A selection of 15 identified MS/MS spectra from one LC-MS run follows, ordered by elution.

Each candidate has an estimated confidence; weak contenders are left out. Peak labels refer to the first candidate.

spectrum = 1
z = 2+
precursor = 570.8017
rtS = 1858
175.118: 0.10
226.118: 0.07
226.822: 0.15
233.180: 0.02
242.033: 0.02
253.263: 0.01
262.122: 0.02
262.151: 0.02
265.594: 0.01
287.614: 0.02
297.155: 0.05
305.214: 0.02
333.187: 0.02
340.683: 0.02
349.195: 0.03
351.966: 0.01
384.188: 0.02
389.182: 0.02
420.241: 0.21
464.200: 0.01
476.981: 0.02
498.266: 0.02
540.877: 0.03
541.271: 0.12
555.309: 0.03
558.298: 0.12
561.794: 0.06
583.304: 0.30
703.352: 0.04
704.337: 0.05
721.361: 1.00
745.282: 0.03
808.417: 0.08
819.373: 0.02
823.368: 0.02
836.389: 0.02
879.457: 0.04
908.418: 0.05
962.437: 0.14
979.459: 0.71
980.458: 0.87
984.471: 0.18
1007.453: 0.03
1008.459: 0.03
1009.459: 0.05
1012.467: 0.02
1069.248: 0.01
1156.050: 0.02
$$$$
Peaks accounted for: 175.12 (y(1)+); 226.12 (PQ internal); 262.15 (y(2)+); 297.16 (PQA internal); 305.21 (whole tag); 333.19 (y(3)+); 384.19 (PQAS internal); 389.18 (YPQ internal); 420.24 (b(1)+); 541.27 (y(5)-NH3+); 555.31 (a(2)+); 558.30 (y(5)+); 561.79 (precursor-H2O++); 583.30 (b(2)+); 703.35 (y(6)-H2O+); 704.34 (y(6)-NH3+); 721.36 (y(6)+); 808.42 (b(4)+); 879.46 (b(5)+)
Call: (tmtpro)-DYPQASR
Confidence in the match: confident
PTMs: a TMTpro tag on the N-terminus; Calculated mass: 1139.5896 Da; Error: -0.6 ppm; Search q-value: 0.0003; Observed mass: 1139.589 Da

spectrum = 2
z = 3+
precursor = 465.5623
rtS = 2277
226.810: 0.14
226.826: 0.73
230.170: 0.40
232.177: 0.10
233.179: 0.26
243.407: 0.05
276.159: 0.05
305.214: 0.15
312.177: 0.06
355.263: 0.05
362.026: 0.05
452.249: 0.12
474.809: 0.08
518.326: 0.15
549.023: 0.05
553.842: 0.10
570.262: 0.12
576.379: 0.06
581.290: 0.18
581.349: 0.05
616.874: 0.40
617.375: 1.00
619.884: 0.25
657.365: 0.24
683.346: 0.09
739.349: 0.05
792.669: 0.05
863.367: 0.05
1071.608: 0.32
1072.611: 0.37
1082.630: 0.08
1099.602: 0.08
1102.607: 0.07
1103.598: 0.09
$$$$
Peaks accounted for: 305.21 (whole tag); 312.18 (y(2)+); 452.25 (b(1)+); 570.26 (y(4)+); 581.29 (b(2)+); 683.35 (y(5)+)
Call: (tmtpro)-M(ox)EMLEEHR
Confidence in the match: probable
PTMs: a TMTpro tag on the N-terminus and oxidation on M1; Calculated mass: 1393.6655 Da; Error: -0.3 ppm; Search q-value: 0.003; Observed mass: 1393.665 Da

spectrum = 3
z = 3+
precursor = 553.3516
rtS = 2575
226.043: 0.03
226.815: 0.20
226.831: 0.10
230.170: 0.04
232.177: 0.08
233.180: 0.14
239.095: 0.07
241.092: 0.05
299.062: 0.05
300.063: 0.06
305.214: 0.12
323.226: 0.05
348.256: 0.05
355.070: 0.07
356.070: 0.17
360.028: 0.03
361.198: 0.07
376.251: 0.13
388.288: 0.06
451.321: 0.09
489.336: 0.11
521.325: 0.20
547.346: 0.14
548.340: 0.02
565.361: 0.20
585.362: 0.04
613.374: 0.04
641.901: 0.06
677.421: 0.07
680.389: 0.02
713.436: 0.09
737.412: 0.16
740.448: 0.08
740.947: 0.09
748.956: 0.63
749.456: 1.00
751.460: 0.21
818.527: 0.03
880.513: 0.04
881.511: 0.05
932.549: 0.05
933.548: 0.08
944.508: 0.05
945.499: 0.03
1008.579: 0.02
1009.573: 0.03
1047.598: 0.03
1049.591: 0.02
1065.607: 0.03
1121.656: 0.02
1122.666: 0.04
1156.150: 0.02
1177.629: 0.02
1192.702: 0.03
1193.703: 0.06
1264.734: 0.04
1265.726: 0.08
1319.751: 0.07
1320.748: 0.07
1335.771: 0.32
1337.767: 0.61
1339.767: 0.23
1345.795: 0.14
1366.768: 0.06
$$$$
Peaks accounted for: 305.21 (whole tag); 348.26 (a(1)+); 376.25 (b(1)+); 451.32 (y(1)+); 489.34 (b(2)+); 547.35 (b(5)++); 548.34 (y(2)-NH3+); 565.36 (y(2)+); 585.36 (y(5)++); 641.90 (y(6)++); 680.39 (y(3)+); 737.41 (y(4)+)
Call: (tmtpro)-ALK(tmtpro)GDNK(tmtpro)
Confidence in the match: probable
PTMs: a TMTpro tag on the N-terminus, a TMTpro tag on K3 and a TMTpro tag on K7; Calculated mass: 1657.0344 Da; Error: -0.9 ppm; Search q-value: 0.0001; Observed mass: 1657.033 Da

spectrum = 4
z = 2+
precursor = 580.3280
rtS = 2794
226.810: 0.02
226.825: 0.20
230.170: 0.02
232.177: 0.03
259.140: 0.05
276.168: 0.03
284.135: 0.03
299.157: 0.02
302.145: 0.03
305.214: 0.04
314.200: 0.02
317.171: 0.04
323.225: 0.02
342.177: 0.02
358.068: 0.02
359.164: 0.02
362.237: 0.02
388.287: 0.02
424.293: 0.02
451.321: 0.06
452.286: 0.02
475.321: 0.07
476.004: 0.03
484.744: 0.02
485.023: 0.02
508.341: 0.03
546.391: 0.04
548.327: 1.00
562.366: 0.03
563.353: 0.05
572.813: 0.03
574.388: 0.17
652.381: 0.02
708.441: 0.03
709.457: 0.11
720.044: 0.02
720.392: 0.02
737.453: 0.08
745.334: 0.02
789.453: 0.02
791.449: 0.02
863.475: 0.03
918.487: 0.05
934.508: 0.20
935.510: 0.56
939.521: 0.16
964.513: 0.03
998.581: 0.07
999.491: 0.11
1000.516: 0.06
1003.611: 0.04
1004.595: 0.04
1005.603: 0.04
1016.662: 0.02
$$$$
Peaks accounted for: 259.14 (y(2)-NH3+); 276.17 (y(2)+); 305.21 (whole tag); 362.24 (b(1)+); 475.32 (b(2)+); 546.39 (a(3)+); 548.33 (precursor-CH4SO++); 574.39 (b(3)+); 709.46 (a(4)+); 737.45 (b(4)+)
Call: (tmtpro)-GLVYM(ox)TR
Confidence in the match: probable
PTMs: a TMTpro tag on the N-terminus and oxidation on M5; Calculated mass: 1158.6392 Da; Error: +2.0 ppm; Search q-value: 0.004; Observed mass: 1158.641 Da

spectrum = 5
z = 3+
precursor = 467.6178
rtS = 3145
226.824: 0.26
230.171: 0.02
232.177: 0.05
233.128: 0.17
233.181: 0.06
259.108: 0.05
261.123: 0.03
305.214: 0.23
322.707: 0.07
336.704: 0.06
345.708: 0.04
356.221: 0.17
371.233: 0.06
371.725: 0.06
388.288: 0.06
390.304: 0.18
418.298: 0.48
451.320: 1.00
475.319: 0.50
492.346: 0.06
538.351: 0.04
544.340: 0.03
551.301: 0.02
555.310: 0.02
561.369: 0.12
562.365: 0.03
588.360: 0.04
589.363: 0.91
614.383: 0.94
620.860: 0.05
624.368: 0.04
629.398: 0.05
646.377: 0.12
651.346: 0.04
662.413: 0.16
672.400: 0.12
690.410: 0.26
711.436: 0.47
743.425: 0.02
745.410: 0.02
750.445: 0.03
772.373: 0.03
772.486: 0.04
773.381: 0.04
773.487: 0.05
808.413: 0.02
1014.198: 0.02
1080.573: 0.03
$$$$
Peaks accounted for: 233.13 (PY-CO internal); 261.12 (PY internal); 305.21 (whole tag); 356.22 (y(3)++); 390.30 (a(1)+); 418.30 (b(1)+); 451.32 (y(1)+); 475.32 (b(2)+); 561.37 (a(3)+); 589.36 (b(3)+); 614.38 (y(2)+); 662.41 (a(4)+); 672.40 (b(4)-H2O+); 690.41 (b(4)+); 711.44 (y(3)+)
Call: (tmtpro)-IGNTPYK(tmtpro)
Confidence in the match: confident
PTMs: a TMTpro tag on the N-terminus and a TMTpro tag on K7; Calculated mass: 1399.8320 Da; Error: -0.3 ppm; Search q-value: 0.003; Observed mass: 1399.832 Da

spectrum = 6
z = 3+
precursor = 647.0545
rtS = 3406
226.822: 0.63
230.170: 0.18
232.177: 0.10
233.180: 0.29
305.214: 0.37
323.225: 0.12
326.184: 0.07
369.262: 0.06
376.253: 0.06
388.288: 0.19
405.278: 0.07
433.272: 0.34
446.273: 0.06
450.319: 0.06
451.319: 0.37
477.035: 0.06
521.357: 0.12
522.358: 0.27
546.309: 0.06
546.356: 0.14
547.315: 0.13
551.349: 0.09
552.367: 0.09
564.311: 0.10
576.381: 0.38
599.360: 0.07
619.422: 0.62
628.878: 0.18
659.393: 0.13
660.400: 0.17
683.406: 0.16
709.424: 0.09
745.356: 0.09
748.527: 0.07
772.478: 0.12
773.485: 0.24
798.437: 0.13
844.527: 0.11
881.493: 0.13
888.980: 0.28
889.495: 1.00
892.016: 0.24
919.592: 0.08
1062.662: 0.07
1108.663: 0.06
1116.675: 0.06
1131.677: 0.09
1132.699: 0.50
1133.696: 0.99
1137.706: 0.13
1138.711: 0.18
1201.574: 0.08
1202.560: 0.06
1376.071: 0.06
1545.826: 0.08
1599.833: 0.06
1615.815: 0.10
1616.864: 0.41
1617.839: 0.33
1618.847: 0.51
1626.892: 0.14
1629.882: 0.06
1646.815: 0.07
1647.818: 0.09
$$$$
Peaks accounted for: 305.21 (whole tag); 405.28 (a(1)+); 433.27 (b(1)+); 451.32 (y(1)+); 546.36 (b(2)+); 552.37 (y(2)+); 628.88 (b(5)++); 683.41 (y(3)+); 709.42 (b(3)+); 798.44 (y(4)+)
Call: (tmtpro)-QIYK(tmtpro)DMTK(tmtpro)
Confidence in the match: probable
PTMs: a TMTpro tag on the N-terminus, a TMTpro tag on K4 and a TMTpro tag on K8; Calculated mass: 1938.1430 Da; Error: -0.7 ppm; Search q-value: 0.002; Observed mass: 1938.142 Da

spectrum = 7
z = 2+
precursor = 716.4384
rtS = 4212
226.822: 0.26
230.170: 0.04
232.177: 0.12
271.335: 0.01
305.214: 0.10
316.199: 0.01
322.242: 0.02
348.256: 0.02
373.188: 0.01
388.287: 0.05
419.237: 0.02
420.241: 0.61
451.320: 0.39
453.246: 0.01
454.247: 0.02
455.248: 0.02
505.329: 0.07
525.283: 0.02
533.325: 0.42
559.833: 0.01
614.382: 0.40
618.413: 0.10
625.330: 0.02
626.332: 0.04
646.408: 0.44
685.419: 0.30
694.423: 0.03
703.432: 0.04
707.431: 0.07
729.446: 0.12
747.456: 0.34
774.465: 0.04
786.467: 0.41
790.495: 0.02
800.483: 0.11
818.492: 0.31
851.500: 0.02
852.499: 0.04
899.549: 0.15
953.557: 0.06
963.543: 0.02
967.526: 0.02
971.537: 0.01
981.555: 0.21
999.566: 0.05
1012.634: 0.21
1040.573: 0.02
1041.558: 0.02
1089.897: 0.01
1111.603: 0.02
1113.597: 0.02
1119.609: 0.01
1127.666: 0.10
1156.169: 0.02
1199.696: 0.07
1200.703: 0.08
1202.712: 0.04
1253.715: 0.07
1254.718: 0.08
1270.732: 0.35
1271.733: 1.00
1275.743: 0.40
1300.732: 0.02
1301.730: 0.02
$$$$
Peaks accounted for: 305.21 (whole tag); 420.24 (b(1)+); 451.32 (y(1)+); 505.33 (a(2)+); 533.33 (b(2)+); 614.38 (y(2)+); 618.41 (a(3)+); 646.41 (b(3)+); 685.42 (y(3)+); 707.43 (precursor-H2O++); 729.45 (b(4)-H2O+); 747.46 (b(4)+); 786.47 (y(4)+); 790.50 (a(5)+); 800.48 (b(5)-H2O+); 818.49 (b(5)+); 899.55 (y(5)+); 953.56 (a(6)+); 963.54 (b(6)-H2O+); 981.56 (b(6)+); 1012.63 (y(6)+)
Call: (tmtpro)-DLLTAYK(tmtpro)
Confidence in the match: confident
PTMs: a TMTpro tag on the N-terminus and a TMTpro tag on K7; Calculated mass: 1430.8630 Da; Error: -0.5 ppm; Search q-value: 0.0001; Observed mass: 1430.862 Da

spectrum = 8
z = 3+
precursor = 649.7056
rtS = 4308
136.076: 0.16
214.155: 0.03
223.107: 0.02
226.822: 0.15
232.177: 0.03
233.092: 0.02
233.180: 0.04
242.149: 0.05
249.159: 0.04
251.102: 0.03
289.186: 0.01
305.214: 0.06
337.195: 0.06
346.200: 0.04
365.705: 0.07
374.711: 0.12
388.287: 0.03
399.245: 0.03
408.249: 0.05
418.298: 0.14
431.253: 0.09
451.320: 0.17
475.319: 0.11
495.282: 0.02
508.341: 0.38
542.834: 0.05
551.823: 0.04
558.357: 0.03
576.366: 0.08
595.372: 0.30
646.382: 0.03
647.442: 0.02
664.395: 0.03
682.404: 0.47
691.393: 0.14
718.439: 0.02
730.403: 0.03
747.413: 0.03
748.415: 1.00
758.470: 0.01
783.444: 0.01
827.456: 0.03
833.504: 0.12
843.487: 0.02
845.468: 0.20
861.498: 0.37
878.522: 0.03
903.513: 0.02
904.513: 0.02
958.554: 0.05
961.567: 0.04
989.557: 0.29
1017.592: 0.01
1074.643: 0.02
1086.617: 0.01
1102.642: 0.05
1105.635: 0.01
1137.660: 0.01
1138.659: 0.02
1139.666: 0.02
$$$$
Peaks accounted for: 136.08 (imm Y); 214.16 (LQ-CO internal); 223.11 (YS-CO internal); 233.09 (YS-H2O internal); 242.15 (LQ internal); 251.10 (YS internal); 289.19 (y(3)-H2O++); 305.21 (whole tag); 418.30 (b(1)+); 451.32 (y(1)+); 475.32 (b(2)+); 508.34 (y(2)+); 558.36 (b(3)-H2O+); 576.37 (b(3)+); 595.37 (y(3)+); 664.40 (y(4)-H2O+); 682.40 (y(4)+); 691.39 (b(4)+); 730.40 (b(5)-H2O+); 748.42 (b(5)+); 827.46 (y(5)-H2O+); 833.50 (a(6)+); 843.49 (b(6)-H2O+); 845.47 (y(5)+); 861.50 (b(6)+); 958.55 (y(6)+); 961.57 (a(7)+); 989.56 (b(7)+); 1074.64 (a(8)+); 1086.62 (y(7)+); 1102.64 (b(8)+)
Call: (tmtpro)-LGTDGLQLYSSGK(tmtpro)
Confidence in the match: confident
PTMs: a TMTpro tag on the N-terminus and a TMTpro tag on K13; Calculated mass: 1946.0970 Da; Error: -1.0 ppm; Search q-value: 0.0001; Observed mass: 1946.095 Da

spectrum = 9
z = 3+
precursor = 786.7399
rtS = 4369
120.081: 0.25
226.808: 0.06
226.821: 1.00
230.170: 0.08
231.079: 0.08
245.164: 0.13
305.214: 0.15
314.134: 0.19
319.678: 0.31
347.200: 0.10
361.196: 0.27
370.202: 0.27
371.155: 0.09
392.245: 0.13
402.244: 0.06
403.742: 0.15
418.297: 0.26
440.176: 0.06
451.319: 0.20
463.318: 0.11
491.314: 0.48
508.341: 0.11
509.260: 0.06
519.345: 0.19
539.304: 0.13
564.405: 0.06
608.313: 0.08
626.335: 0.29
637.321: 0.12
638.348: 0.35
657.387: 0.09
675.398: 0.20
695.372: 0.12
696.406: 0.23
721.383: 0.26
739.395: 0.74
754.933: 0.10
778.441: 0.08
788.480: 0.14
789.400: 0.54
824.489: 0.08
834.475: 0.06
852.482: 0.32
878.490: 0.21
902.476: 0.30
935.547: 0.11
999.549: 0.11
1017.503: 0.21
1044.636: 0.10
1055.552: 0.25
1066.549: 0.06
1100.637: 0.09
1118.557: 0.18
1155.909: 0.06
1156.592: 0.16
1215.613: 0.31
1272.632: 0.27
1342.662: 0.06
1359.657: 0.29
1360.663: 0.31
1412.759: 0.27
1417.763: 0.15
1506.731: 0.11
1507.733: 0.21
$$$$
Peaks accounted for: 120.08 (imm F); 305.21 (whole tag); 314.13 (PTD internal); 371.16 (GPTD internal); 392.25 (b(1)+); 402.24 (y(3)+); 463.32 (a(2)+); 491.31 (b(2)+); 509.26 (y(8)++); 539.30 (y(4)+); 608.31 (y(10)++); 626.34 (y(5)+); 638.35 (b(3)+); 675.40 (b(4)-CH4SO+); 721.38 (b(4)-H2O+); 739.40 (b(4)+); 788.48 (b(5)-CH4SO+); 789.40 (y(6)+); 824.49 (a(5)+); 834.48 (b(5)-H2O+); 852.48 (b(5)+); 902.48 (y(7)+); 935.55 (b(6)-CH4SO+); 999.55 (b(6)+); 1017.50 (y(8)+); 1118.56 (y(9)+); 1215.61 (y(10)+); 1272.63 (y(11)+); 1359.66 (y(12)+); 1360.66 (y(12)+ isotope); 1506.73 (y(13)+); 1507.73 (y(13)+ isotope)
Call: (tmtpro)-SVM(ox)TLFSGPTDIYSHQVR
Confidence in the match: confident
PTMs: a TMTpro tag on the N-terminus and oxidation on M3; Calculated mass: 2357.2010 Da; Error: -1.3 ppm; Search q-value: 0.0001; Observed mass: 2357.198 Da

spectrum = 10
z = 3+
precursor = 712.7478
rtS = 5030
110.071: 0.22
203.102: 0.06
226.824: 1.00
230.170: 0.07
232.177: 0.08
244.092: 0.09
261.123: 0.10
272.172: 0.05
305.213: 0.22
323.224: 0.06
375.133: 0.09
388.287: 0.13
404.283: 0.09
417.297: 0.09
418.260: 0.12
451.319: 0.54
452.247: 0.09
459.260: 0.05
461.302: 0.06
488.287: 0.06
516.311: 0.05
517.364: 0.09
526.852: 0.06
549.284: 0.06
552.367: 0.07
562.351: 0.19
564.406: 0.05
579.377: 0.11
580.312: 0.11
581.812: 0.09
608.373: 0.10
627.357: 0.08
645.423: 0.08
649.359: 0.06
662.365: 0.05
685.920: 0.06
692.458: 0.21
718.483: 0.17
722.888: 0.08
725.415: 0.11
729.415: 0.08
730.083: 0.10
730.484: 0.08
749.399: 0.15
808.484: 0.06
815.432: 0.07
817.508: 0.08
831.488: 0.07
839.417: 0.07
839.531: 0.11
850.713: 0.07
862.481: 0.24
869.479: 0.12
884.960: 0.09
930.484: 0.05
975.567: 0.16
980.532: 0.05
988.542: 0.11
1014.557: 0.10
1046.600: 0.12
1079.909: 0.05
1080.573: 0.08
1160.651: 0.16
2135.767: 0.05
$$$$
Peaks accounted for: 110.07 (imm H); 305.21 (whole tag); 451.32 (y(1)+); 549.28 (b(2)+); 562.35 (y(2)-NH3+); 579.38 (y(2)+); 649.36 (b(9)++); 662.37 (b(3)+); 692.46 (y(3)+); 722.89 (b(10)++); 729.42 (y(10)-NH3++); 749.40 (b(4)+); 839.53 (y(4)+); 862.48 (b(5)+); 975.57 (b(6)+); 1046.60 (b(7)+); 1160.65 (b(8)+)
Call: (tmtpro)-EDISLLANHFLQK(tmtpro)
Confidence in the match: confident
PTMs: a TMTpro tag on the N-terminus and a TMTpro tag on K13; Calculated mass: 2135.2236 Da; Error: -0.9 ppm; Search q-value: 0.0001; Observed mass: 2135.222 Da

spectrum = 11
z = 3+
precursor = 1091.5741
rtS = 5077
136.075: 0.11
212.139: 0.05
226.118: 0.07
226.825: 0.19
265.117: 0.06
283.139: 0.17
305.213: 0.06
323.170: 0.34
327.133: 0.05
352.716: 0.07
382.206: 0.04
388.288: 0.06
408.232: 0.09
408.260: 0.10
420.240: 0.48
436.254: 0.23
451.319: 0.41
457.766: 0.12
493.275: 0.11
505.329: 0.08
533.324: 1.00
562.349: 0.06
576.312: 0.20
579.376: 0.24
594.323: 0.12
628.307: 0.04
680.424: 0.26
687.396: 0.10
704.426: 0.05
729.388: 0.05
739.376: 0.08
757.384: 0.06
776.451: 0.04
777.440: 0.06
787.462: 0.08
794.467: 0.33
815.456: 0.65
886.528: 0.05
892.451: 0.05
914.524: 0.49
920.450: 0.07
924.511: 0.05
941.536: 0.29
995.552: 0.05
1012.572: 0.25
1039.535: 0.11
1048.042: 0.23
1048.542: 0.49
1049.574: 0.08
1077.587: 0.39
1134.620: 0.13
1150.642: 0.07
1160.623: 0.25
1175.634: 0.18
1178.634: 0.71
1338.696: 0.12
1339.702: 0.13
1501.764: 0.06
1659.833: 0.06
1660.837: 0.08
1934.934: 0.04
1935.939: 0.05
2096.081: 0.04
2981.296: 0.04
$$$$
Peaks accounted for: 136.08 (imm Y); 226.12 (PQ internal); 265.12 (YT internal); 283.14 (PGQ internal); 305.21 (whole tag); 323.17 (PPQ internal); 327.13 (YY internal); 382.21 (PGQV internal); 420.24 (b(1)+); 436.25 (PPQL internal); 451.32 (y(1)+); 493.28 (PPQLG internal); 505.33 (a(2)+); 533.32 (b(2)+); 562.35 (y(2)-NH3+); 579.38 (y(2)+); 594.32 (PPQLGT internal); 680.42 (y(3)+); 687.40 (b(4)+); 776.45 (y(4)-H2O+); 777.44 (y(4)-NH3+); 787.46 (a(5)+); 794.47 (y(4)+); 815.46 (b(5)+); 886.53 (a(6)+); 914.52 (b(6)+); 924.51 (y(5)-NH3+); 941.54 (y(5)+); 995.55 (y(6)-NH3+); 1012.57 (y(6)+); 1039.54 (y(15)-NH3++); 1048.04 (y(15)++); 1048.54 (y(15)++ isotope); 1077.59 (b(7)+); 1150.64 (a(8)+); 1160.62 (b(8)-H2O+); 1175.63 (y(7)+); 1178.63 (b(8)+); 1338.70 (y(8)+); 1339.70 (y(8)+ isotope); 1501.76 (y(9)+); 1659.83 (y(11)+); 1660.84 (y(11)+ isotope)
Call: (tmtpro)-DIPGQVYTPPQLGTYYYAFNTQK(tmtpro)
Confidence in the match: confident
PTMs: a TMTpro tag on the N-terminus and a TMTpro tag on K23; Calculated mass: 3271.7051 Da; Error: -1.4 ppm; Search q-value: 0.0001; Observed mass: 3271.700 Da

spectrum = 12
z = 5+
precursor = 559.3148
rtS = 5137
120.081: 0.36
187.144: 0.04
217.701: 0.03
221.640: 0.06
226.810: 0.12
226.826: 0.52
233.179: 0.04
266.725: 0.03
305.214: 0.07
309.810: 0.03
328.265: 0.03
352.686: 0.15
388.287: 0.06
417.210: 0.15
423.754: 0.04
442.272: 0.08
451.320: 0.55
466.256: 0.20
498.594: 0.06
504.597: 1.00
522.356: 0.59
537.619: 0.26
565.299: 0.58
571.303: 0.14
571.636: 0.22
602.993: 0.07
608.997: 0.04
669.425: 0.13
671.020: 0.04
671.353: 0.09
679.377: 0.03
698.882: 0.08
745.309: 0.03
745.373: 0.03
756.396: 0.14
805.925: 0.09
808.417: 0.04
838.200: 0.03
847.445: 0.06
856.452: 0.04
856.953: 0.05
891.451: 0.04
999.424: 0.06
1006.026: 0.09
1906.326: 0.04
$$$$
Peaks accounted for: 120.08 (imm F); 221.64 (b(1)++); 305.21 (whole tag); 352.69 (b(3)++); 417.21 (b(4)++); 442.27 (b(1)+); 451.32 (y(1)+); 466.26 (b(6)+++); 504.60 (b(7)+++); 522.36 (y(2)+); 537.62 (b(8)+++); 571.30 (b(9)+++); 571.64 (b(9)+++ isotope); 609.00 (b(10)+++); 669.43 (y(3)+); 671.02 (b(12)+++); 671.35 (b(12)+++ isotope); 679.38 (MK(tmtpro)D internal); 698.88 (b(6)++); 756.40 (b(7)++); 805.93 (b(8)++); 808.42 (DEMK(tmtpro) internal); 847.45 (b(9)-H2O++); 856.45 (b(9)++); 856.95 (b(9)++ isotope); 1006.03 (b(12)++)
Call: (tmtpro)-HFDEMK(tmtpro)DVTIADLFAK(tmtpro)
Confidence in the match: confident
PTMs: a TMTpro tag on the N-terminus, a TMTpro tag on K6 and a TMTpro tag on K16; Calculated mass: 2791.5400 Da; Error: -0.9 ppm; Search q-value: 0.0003; Observed mass: 2791.538 Da

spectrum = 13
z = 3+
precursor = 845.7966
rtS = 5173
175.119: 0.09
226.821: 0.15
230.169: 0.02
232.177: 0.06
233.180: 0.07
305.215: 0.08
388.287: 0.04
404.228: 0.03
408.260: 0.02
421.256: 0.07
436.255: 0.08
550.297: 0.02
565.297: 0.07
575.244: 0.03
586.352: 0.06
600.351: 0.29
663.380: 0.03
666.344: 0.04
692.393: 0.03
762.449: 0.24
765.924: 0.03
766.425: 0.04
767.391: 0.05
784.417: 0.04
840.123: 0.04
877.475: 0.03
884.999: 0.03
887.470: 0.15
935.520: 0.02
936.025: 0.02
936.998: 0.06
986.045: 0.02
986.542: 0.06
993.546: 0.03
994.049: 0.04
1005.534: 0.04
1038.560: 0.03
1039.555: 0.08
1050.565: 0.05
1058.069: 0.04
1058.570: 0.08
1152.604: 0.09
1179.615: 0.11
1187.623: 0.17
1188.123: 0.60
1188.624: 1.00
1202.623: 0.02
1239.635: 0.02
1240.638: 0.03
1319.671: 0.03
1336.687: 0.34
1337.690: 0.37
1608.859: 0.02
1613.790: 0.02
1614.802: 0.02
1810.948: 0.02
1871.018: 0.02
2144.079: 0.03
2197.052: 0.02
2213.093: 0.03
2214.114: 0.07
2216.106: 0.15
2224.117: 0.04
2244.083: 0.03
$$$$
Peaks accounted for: 175.12 (y(1)+); 305.22 (whole tag); 404.23 (y(3)-NH3+); 408.26 (a(1)+); 421.26 (y(3)+); 436.26 (b(1)+); 550.30 (y(4)+); 565.30 (b(2)+); 575.24 (PSFQD internal); 600.35 (b(5)++); 663.38 (y(5)+); 666.34 (b(3)+); 692.39 (b(7)++); 762.45 (y(6)+); 765.92 (b(8)++); 766.43 (b(8)++ isotope); 767.39 (b(4)+); 840.12 (precursor-NH3+++); 877.48 (y(7)+); 885.00 (y(12)++); 887.47 (b(10)++); 935.52 (y(13)++); 936.03 (y(13)++ isotope); 937.00 (b(11)++); 986.05 (y(14)++); 993.55 (b(12)++); 994.05 (b(12)++ isotope); 1005.53 (y(8)+); 1050.57 (y(15)++); 1058.07 (b(13)++); 1058.57 (b(13)++ isotope); 1152.60 (y(9)+); 1239.64 (y(10)+); 1319.67 (y(11)-NH3+); 1336.69 (y(11)+); 1337.69 (y(11)+ isotope)
Call: (tmtpro)-METTK(tmtpro)PSFQDVLEFVR
Confidence in the match: confident
PTMs: a TMTpro tag on the N-terminus and a TMTpro tag on K5; Calculated mass: 2534.3700 Da; Error: -0.8 ppm; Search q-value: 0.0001; Observed mass: 2534.368 Da

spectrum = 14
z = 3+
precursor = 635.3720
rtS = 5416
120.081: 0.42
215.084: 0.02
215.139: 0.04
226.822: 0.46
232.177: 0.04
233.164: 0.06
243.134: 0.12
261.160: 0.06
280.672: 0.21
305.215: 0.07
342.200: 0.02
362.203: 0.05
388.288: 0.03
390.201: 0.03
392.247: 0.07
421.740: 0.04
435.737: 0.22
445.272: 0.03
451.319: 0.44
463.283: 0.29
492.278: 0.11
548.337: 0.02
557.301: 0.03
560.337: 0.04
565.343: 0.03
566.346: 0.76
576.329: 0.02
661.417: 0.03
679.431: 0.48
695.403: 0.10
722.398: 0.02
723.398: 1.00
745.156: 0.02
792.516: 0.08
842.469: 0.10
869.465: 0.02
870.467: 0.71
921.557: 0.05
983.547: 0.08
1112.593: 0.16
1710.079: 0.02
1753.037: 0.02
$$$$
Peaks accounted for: 120.08 (imm F); 215.14 (LE-CO internal); 233.16 (FL-CO internal); 243.13 (LE internal); 261.16 (FL internal); 305.22 (whole tag); 342.20 (ILD internal); 390.20 (FLE internal); 392.25 (b(1)+); 445.27 (b(2)-H2O+); 451.32 (y(1)+); 463.28 (b(2)+); 548.34 (y(2)-H2O+); 560.34 (b(3)+); 566.35 (y(2)+); 661.42 (y(3)-H2O+); 679.43 (y(3)+); 695.40 (a(4)+); 723.40 (b(4)+); 792.52 (y(4)+); 842.47 (a(5)+); 870.47 (b(5)+); 921.56 (y(5)+); 983.55 (b(6)+); 1112.59 (b(7)+)
Call: (tmtpro)-SAPYFLEILDK(tmtpro)
Confidence in the match: confident
PTMs: a TMTpro tag on the N-terminus and a TMTpro tag on K11; Calculated mass: 1903.0952 Da; Error: -0.5 ppm; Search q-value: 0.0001; Observed mass: 1903.094 Da

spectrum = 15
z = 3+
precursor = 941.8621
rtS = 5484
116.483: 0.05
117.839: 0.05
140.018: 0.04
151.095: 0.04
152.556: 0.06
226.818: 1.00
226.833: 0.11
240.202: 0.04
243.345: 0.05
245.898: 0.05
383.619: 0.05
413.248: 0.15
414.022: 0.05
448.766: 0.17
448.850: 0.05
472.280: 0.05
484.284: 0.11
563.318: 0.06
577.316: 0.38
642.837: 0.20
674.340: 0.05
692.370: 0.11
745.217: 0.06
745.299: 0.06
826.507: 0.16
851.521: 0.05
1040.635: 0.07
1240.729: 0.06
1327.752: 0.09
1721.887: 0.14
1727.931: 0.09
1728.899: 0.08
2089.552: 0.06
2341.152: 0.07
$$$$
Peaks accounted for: 413.25 (b(5)++); 448.77 (b(6)++); 484.28 (b(7)++); 577.32 (b(9)++); 642.84 (b(10)++); 692.37 (b(11)++); 826.51 (y(8)+); 1040.64 (y(10)+); 1240.73 (y(12)+); 1327.75 (y(13)+)
Call: (tmtpro)-ALHQAAAGEMVLSEALTPVLAASLR
Confidence in the match: probable
PTMs: a TMTpro tag on the N-terminus; Calculated mass: 2822.5649 Da; Error: -0.1 ppm; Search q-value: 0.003; Observed mass: 2822.564 Da

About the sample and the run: The digesting enzyme was trypsin. The instrument was Orbitrap Fusion Lumos.